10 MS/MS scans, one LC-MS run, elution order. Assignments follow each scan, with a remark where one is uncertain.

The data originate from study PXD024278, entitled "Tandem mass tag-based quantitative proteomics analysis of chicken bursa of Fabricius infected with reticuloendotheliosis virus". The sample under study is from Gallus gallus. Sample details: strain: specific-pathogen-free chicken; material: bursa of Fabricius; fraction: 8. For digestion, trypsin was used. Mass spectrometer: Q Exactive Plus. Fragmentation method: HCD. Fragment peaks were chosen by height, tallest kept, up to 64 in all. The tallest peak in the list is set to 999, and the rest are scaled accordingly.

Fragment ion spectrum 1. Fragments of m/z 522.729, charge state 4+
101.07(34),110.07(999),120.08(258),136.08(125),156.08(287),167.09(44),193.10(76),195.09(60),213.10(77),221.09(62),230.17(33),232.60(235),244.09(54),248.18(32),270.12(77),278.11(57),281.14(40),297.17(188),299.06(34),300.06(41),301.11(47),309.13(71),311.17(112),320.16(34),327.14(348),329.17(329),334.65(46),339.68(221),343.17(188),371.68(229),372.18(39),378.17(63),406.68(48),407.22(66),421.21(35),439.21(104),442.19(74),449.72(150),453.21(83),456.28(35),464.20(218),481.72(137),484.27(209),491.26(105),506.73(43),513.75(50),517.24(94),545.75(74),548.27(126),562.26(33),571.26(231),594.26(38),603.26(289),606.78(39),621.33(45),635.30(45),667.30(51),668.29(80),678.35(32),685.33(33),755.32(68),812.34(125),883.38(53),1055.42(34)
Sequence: [+229.1629]-GM[+15.9949]GGHGYGAGDAGSGFHGGGH (0.99)
Formula: C84[13C]4H123N28[15N]O29S | Explained intensity: 72% | Backbone bonds with an ion: 16 of 20 | Peptide ends: one end was not made by the enzyme | Residues whose order the peaks leave open: G1-G4, G15-F16
What each peak is: 110.07 immonium H | 120.08 immonium F | 136.08 immonium Y | 156.08 y1 | 193.10 int. GY-CO | 195.09 y2-H2O | 213.10 y2 | 221.09 int. GY | 230.17 cleaved tag | 232.60 y5²⁺ | 244.09 int. AGD | 270.12 y3 | 278.11 int. GYG | 301.11 int. GAGD | 309.13 y4-H2O | 327.14 y4 | 334.65 y7²⁺ | 343.17 b5²⁺ | 371.68 b6²⁺ | 378.17 y8²⁺ | 406.68 y9²⁺ | 442.19 y10²⁺ | 453.21 b7²⁺ | 464.20 y5 | 481.72 b8²⁺ | 484.27 b4-CH4SO | 506.73 precursor-CH4SO⁴⁺ | 517.24 b9²⁺ | 545.75 b10²⁺ | 548.27 b4 | 594.26 b11-H2O²⁺ | 603.26 b11²⁺ | 621.33 b5-CH4SO | 667.30 b13²⁺ | 668.29 y7 | 678.35 b6-CH4SO | 685.33 b5 | 755.32 y8 | 812.34 y9 | 883.38 y10 | 1055.42 y12

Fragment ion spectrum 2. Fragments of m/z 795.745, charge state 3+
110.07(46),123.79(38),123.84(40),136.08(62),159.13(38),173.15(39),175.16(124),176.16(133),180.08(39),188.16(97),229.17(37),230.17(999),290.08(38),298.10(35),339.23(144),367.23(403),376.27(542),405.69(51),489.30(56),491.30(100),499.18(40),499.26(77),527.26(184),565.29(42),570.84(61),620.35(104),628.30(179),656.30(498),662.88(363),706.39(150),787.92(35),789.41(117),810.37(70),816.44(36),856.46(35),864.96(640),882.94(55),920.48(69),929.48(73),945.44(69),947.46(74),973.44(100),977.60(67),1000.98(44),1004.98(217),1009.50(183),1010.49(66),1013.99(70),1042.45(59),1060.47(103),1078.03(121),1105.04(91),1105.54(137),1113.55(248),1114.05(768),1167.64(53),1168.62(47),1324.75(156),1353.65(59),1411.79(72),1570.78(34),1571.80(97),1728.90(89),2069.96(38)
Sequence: [+229.1629]-HC[+57.0215]EPGYSPSYK[+229.1629]EDK[+229.1629] picked at isotope +1 (0.99)
Formula: C97[13C]12H165N22[15N]3O32S | Explained intensity: 72% | Backbone bonds with an ion: 12 of 13 | Residues whose order the peaks leave open: P8-S9
What each peak is: 110.07 immonium H | 136.08 immonium Y | 230.17 cleaved tag | 290.08 int. C[+57.0215]E | 339.23 a1 | 367.23 b1 | 376.27 y1 | 405.69 b5²⁺ | 489.30 y4²⁺ | 491.30 y2 | 499.26 a2 | 527.26 b2 | 570.84 y5²⁺ | 620.35 y3 | 628.30 a3 | 656.30 b3 | 662.88 y7²⁺ | 706.39 y8²⁺ | 787.92 y9²⁺ | 789.41 precursor-H2O³⁺ | 810.37 b5 | 816.44 y10²⁺ | 856.46 y11-NH3²⁺ | 864.96 y11²⁺ | 882.94 b11²⁺ | 920.48 y12-H2O²⁺ | 929.48 y12²⁺ | 945.44 a6 | 947.46 b12²⁺ | 973.44 b6 | 977.60 y4 | 1000.98 y13-NH3²⁺ | 1004.98 b13²⁺ | 1009.50 y13²⁺ | 1042.45 b7-H2O | 1060.47 b7 | 1324.75 y7 | 1411.79 y8 | 1728.90 y11

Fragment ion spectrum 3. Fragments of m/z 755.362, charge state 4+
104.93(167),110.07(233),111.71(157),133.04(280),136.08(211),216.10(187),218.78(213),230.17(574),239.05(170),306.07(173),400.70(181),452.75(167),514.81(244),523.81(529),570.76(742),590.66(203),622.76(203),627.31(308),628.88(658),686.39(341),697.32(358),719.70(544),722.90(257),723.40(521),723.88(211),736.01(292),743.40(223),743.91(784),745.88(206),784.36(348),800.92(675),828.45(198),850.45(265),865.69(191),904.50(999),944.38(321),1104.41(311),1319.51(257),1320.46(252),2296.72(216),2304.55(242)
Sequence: [+229.1629]-K[+229.1629]QETTPIN[+0.9840]DNVSQC[+57.0215]C[+57.0215]SSSYANR (0.90)
Formula: C117[13C]8H202N34[15N]2O46S2 | Explained intensity: 45% | Backbone bonds with an ion: 10 of 21 | Source protein: Albumin (ALB, A0A8V0XJ14) | Residues whose order the peaks leave open: K1-T5, P6-I7, S12-Q13, S17-R22
What each peak is: 133.04 immonium C(cam) | 136.08 immonium Y | 230.17 cleaved tag | 514.81 b5-H2O²⁺ | 523.81 b5²⁺ | 628.88 b7²⁺ | 686.39 b8²⁺ | 697.32 y6 | 743.91 b9²⁺ | 784.36 y7 | 800.92 b10²⁺ | 850.45 b11²⁺ | 944.38 y8 | 1104.41 y9 | 1319.51 y11

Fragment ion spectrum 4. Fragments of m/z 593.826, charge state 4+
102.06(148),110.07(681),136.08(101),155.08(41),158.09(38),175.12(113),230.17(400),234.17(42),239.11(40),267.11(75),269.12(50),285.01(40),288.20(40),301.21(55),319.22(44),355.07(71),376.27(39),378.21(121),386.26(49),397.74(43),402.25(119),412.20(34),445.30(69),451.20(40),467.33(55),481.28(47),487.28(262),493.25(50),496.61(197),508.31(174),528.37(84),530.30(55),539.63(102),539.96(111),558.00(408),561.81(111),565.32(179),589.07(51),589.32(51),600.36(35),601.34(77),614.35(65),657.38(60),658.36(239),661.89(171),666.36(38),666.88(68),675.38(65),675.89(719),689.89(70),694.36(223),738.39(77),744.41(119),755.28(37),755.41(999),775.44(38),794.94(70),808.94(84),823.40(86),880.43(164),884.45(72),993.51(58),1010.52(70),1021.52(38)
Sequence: [+229.1629]-ATYEEGLK[+229.1629]HEPGNAQLR picked at isotope +1 (0.99)
Formula: C98[13C]8H169N27[15N]2O32 | Explained intensity: 73% | Backbone bonds with an ion: 14 of 16 | Source protein: Stress-induced-phosphoprotein 1 (STIP1, A0A8V0X7X7) | Residues whose order the peaks leave open: N13-Q15
What each peak is: 102.06 immonium E | 110.07 immonium H | 136.08 immonium Y | 155.08 int. PG | 158.09 y1-NH3 | 175.12 y1 | 230.17 cleaved tag | 239.11 int. HE-CO | 267.11 int. HE | 269.12 int. PGN | 288.20 y2 | 301.21 b1 | 378.21 y7²⁺ | 402.25 b2 | 496.61 b9³⁺ | 528.37 int. GLK[+229.1629] | 539.63 b10³⁺ | 539.96 b10³⁺ 13C | 565.32 b3 | 589.07 precursor-H2O⁴⁺ | 589.32 precursor-H2O⁴⁺ 13C | 601.34 y5 | 658.36 y6 | 666.36 a4 | 666.88 b8-H2O²⁺ | 675.89 b8²⁺ | 689.89 y10²⁺ | 694.36 b4 | 738.39 y7-NH3 | 744.41 b9²⁺ | 755.41 y7 | 808.94 b10²⁺ | 823.40 b5 | 880.43 b6 | 884.45 y8 | 993.51 b7 | 1021.52 y9

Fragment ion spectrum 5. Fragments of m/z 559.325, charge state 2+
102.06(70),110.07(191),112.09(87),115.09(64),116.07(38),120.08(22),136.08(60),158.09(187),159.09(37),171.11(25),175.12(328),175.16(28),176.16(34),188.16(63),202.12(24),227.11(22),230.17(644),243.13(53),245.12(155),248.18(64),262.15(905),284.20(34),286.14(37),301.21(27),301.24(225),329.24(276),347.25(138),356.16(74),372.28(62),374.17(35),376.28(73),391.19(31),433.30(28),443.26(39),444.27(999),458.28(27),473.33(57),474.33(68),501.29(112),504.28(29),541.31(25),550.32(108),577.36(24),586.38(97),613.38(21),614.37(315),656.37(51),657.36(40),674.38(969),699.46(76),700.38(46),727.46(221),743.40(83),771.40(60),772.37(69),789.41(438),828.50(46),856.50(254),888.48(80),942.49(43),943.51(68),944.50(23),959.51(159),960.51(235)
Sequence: [+229.1629]-VN[+0.9840]GLLESR (0.99)
Formula: C45[13C]4H85N12[15N]O16 | Explained intensity: 77% | Backbone bonds with an ion: 7 of 7 | Source protein: Sad1 and UNC84 domain containing 2 (SUN2, A0A8V0YMK5) | Residues whose order the peaks leave open: none
What each peak is: 102.06 immonium E | 112.09 immonium R-NH3 | 158.09 y1-NH3 | 171.11 int. GL | 175.12 y1 | 230.17 cleaved tag | 243.13 int. LE | 245.12 y2-NH3 | 262.15 y2 | 284.20 int. GLL | 286.14 int. N[+0.9840]GL | 301.24 a1 | 329.24 b1 | 374.17 y3-NH3 | 391.19 y3 | 444.27 b2 | 501.29 b3 | 504.28 y4 | 550.32 precursor-H2O²⁺ | 586.38 a4 | 614.37 b4 | 656.37 y6-H2O | 657.36 y6-NH3 | 674.38 y6 | 699.46 a5 | 727.46 b5 | 771.40 y7-H2O | 772.37 y7-NH3 | 789.41 y7 | 828.50 a6 | 856.50 b6

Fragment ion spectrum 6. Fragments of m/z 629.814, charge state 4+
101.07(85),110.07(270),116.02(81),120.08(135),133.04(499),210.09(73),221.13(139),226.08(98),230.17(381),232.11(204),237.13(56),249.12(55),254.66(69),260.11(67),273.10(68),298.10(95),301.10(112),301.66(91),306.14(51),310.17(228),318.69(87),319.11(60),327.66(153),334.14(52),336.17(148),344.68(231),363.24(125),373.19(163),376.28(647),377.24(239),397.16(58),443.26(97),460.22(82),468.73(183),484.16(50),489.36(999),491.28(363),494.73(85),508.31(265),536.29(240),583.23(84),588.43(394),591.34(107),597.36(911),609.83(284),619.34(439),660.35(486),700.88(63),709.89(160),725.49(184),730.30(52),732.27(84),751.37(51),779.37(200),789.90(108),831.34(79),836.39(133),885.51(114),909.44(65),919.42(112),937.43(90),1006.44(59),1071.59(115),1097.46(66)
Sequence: [+229.1629]-FNQC[+57.0215]GTC[+57.0215]VTFGEC[+57.0215]HVIK[+229.1629] picked at isotope +1 (0.99)
Formula: C103[13C]8H173N27[15N]2O31S3 | Explained intensity: 70% | Backbone bonds with an ion: 15 of 16 | Source protein: Cathepsin Z (CTSZ, A0A8V0YVC1) | Residues whose order the peaks leave open: G11-E12
What each peak is: 101.07 immonium Q | 110.07 immonium H | 120.08 immonium F | 133.04 immonium C(cam) | 221.13 int. TF-CO | 230.17 cleaved tag | 232.11 int. C[+57.0215]V-CO | 237.13 int. HV | 249.12 int. TF | 260.11 int. C[+57.0215]V | 298.10 int. C[+57.0215]H | 301.10 int. C[+57.0215]GT-H2O | 306.14 int. TFG | 319.11 int. C[+57.0215]GT | 334.14 int. FGE | 363.24 y4²⁺ | 376.28 y1 | 377.24 b1 | 397.16 int. C[+57.0215]HV | 443.26 y5²⁺ | 484.16 int. GEC[+57.0215]H | 489.36 y2 | 491.28 b2 | 536.29 y7²⁺ | 588.43 y3 | 609.83 y8²⁺ | 619.34 b3 | 660.35 y9²⁺ | 700.88 y10-H2O²⁺ | 709.89 y10²⁺ | 725.49 y4 | 751.37 a4 | 779.37 b4 | 789.90 y11²⁺ | 836.39 b5 | 885.51 y5 | 909.44 a6 | 919.42 b6-H2O | 937.43 b6 | 1071.59 y7 | 1097.46 b7

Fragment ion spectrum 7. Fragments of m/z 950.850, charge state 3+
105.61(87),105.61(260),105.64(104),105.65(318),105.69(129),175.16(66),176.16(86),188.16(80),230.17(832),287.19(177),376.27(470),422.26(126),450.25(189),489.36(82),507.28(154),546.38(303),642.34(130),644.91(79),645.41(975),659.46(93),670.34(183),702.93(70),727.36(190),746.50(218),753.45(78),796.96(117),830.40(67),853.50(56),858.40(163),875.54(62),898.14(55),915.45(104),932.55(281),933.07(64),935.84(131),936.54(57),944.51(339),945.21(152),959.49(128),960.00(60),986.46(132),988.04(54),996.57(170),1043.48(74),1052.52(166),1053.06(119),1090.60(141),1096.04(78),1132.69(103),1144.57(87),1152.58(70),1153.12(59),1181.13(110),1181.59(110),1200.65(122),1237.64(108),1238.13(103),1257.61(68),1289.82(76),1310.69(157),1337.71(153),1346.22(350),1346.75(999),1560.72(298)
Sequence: [+229.1629]-GYGYGMGAGTLSTDK[+229.1629]GESLGIK[+229.1629] picked at isotope +1 (0.99)
Formula: C117[13C]12H208N27[15N]3O39S | Explained intensity: 62% | Backbone bonds with an ion: 20 of 21 | Source protein: Cysteine and glycine-rich protein 1 (CSRP1, P67966) | Residues whose order the peaks leave open: G7-A8
What each peak is: 230.17 cleaved tag | 287.19 b1 | 376.27 y1 | 422.26 a2 | 450.25 b2 | 489.36 y2 | 507.28 b3 | 546.38 y3 | 642.34 a4 | 645.41 y8²⁺ | 659.46 y4 | 670.34 b4 | 702.93 y9²⁺ | 727.36 b5 | 746.50 y5 | 753.45 y10²⁺ | 796.96 y11²⁺ | 830.40 a6 | 853.50 y12²⁺ | 858.40 b6 | 875.54 y6 | 932.55 y7 | 944.51 precursor-H2O³⁺ | 959.49 b15²⁺ | 986.46 b8 | 996.57 y16²⁺ | 1043.48 b9 | 1052.52 b17²⁺ | 1090.60 y18²⁺ | 1096.04 b18²⁺ | 1152.58 b19²⁺ | 1200.65 y20²⁺ | 1237.64 b21²⁺ | 1257.61 b11 | 1289.82 y8 | 1560.72 b14

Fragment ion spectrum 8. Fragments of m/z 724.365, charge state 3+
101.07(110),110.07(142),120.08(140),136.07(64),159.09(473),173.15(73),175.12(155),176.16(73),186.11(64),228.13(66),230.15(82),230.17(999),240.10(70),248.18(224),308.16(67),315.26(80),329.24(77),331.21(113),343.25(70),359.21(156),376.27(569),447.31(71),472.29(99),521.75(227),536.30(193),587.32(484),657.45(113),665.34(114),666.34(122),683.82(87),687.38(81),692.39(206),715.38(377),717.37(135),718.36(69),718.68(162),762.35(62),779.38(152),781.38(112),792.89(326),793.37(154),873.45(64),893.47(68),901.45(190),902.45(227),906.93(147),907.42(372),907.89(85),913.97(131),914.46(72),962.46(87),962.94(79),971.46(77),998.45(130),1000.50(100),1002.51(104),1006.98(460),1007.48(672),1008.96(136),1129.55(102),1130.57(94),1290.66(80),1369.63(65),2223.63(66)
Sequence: no reliable match

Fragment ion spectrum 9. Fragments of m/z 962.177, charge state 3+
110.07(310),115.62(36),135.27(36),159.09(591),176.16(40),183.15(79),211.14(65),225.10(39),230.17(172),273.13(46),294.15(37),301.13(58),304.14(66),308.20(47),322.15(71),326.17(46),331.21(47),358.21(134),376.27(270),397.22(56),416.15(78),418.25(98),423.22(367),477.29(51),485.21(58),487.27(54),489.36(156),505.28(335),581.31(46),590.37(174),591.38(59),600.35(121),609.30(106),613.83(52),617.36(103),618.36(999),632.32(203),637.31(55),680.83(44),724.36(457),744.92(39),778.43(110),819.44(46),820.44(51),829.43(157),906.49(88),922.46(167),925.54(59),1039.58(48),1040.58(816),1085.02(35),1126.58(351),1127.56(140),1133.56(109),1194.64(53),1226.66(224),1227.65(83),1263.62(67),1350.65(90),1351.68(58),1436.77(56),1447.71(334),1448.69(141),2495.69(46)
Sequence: [+229.1629]-TSSLPPLDWPLPSHYGQC[+57.0215]ELK[+229.1629] picked at isotope +1 (0.99)
Formula: C126[13C]8H205N29[15N]2O37S | Explained intensity: 85% | Backbone bonds with an ion: 16 of 20 | Source protein: Nuclear factor of activated T cells 3 (NFATC3, A0A1D5P8S9) | Residues whose order the peaks leave open: P5-L7, P10-L11, Y15-G16
What each peak is: 110.07 immonium H | 159.09 immonium W | 183.15 int. LP-CO | 211.14 int. LP | 225.10 int. SH | 230.17 cleaved tag | 273.13 int. HY-CO | 301.13 int. HY | 304.14 int. PSH-H2O | 308.20 int. LPP | 322.15 int. PSH | 326.17 int. PLD | 331.21 b1 | 376.27 y1 | 397.22 int. WPL | 418.25 b2 | 423.22 int. PPLD | 477.29 a3 | 485.21 int. PSHY | 487.27 b3-H2O | 489.36 y2 | 505.28 b3 | 590.37 a4 | 600.35 b4-H2O | 609.30 int. PPLDW | 618.36 b4 | 632.32 y8²⁺ | 724.36 y10²⁺ | 778.43 y4 | 820.44 y12-H2O²⁺ | 829.43 y12²⁺ | 906.49 y5 | 922.46 y13²⁺ | 925.54 b7 | 1040.58 b8 | 1126.58 y7 | 1133.56 b18²⁺ | 1226.66 b9 | 1263.62 y8 | 1350.65 y9 | 1436.77 b11 | 1447.71 y10

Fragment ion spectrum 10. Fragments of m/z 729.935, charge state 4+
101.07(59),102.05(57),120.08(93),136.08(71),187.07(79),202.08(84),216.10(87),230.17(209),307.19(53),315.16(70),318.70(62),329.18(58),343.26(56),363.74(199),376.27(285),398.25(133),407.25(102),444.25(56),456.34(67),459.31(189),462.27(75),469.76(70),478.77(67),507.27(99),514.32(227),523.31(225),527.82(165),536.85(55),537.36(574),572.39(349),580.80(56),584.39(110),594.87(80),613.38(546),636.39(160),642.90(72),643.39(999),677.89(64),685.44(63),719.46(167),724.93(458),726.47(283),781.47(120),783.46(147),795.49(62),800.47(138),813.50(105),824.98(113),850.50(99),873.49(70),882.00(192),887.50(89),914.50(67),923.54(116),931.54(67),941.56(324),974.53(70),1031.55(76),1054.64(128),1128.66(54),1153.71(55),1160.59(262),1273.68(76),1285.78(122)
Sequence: [+229.1629]-NGIVLSQLVNSLYPDGSK[+229.1629]PVK[+229.1629] picked at isotope +1 (0.99)
Formula: C124[13C]12H226N29[15N]3O37 | Explained intensity: 62% | Backbone bonds with an ion: 15 of 20 | Source protein: Transgelin (TAGLN, P19966) | Residues whose order the peaks leave open: N1-I3, G16-K18, P19-V20
What each peak is: 101.07 immonium Q | 136.08 immonium Y | 202.08 int. NS | 216.10 int. SQ | 230.17 cleaved tag | 315.16 int. NSL | 329.18 int. LSQ | 376.27 y1 | 514.32 b3 | 537.36 y6²⁺ | 572.39 y3 | 594.87 y7²⁺ | 613.38 b4 | 643.39 y8²⁺ | 724.93 y9²⁺ | 726.47 b5 | 781.47 y10²⁺ | 795.49 b6-H2O | 813.50 b6 | 824.98 y11²⁺ | 873.49 y12-NH3²⁺ | 882.00 y12²⁺ | 923.54 b7-H2O | 931.54 y13²⁺ | 941.56 b7 | 1054.64 b8 | 1153.71 b9 | 1285.78 y8